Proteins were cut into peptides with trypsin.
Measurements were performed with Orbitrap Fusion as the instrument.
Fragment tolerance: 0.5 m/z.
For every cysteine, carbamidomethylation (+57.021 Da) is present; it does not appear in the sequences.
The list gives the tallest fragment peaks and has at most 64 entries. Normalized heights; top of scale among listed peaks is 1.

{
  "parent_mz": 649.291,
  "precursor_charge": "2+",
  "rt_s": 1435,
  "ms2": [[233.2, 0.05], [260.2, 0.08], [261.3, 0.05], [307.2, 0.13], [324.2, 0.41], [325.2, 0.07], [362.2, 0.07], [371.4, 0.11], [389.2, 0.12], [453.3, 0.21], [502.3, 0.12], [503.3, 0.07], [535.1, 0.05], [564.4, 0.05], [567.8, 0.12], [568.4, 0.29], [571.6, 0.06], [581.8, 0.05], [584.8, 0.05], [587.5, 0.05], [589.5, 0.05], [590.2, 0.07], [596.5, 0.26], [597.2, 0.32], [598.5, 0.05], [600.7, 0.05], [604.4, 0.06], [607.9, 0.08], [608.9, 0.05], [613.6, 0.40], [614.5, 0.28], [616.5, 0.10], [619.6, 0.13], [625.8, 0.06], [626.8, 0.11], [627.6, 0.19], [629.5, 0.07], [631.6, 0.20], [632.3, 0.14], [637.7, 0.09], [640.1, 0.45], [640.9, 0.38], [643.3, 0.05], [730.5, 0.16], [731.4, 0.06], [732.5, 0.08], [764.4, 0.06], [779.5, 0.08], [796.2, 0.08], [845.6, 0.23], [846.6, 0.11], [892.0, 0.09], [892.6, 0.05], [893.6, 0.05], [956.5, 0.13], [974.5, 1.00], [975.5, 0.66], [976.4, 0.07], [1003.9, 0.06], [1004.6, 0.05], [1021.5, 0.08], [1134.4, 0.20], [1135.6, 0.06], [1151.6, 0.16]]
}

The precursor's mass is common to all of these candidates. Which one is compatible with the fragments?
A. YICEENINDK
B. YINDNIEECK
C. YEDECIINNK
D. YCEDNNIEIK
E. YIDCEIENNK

D: YCEDNNIEIK. b and y ions matched to peaks: 5 for A, 5 for B, 5 for C, 14 for D and 6 for E.

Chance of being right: 0.99
Labelled peaks: 260.2 = y2, 324.2 = b2, 371.4 = y3-H2O, 389.2 = y3, 453.3 = b3, 502.3 = y4, 567.8 = y9²⁺, 568.4 = b4, 598.5 = y5-H2O, 616.5 = y5, 640.1 = parent-H2O²⁺, 730.5 = y6, 731.4 = y6 isotope, 796.2 = b6, 845.6 = y7, 846.6 = y7 isotope, 956.5 = y8-H2O, 974.5 = y8, 975.5 = y8 isotope, 1021.5 = b8-NH3, 1134.4 = y9 or b9-NH3, 1151.6 = b9